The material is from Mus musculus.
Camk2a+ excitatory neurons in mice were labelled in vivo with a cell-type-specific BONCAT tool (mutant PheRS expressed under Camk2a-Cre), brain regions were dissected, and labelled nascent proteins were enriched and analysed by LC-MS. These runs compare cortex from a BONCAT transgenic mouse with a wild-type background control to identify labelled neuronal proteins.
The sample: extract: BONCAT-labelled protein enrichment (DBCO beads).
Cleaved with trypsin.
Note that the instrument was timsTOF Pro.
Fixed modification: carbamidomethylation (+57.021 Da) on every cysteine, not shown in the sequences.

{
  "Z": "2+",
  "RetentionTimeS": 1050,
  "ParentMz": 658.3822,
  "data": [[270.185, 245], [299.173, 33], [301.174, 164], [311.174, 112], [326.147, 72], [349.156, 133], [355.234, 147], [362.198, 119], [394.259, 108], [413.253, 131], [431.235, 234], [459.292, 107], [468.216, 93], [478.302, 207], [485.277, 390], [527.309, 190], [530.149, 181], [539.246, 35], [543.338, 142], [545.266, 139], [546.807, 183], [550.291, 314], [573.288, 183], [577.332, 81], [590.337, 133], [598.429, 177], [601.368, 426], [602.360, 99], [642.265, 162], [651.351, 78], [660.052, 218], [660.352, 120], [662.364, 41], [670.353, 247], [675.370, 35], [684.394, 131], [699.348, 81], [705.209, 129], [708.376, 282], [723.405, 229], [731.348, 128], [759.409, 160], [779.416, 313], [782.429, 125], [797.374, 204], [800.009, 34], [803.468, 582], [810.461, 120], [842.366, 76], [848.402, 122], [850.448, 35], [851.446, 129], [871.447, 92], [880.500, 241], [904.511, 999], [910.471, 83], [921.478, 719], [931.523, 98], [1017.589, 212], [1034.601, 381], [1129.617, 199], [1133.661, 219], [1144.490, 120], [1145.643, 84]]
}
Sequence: GLQITTTAAQIAK (0.99)
Modifications: none | Formula: C57H102N16O19 | Precursor mass error: -0.7 ppm | Matched intensity: 23% | Backbone bonds with an ion: 6 of 12 | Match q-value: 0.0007 | Organism: Mus musculus | Observed mass: 1314.750 Da
Interpreted peaks:
459.292	y4+
601.368	y6+
803.468	y8+
904.511	y9+
1017.589	y10+
1145.643	y11+
299.173	b3+
684.394	y7-H2O+
355.234	int LQI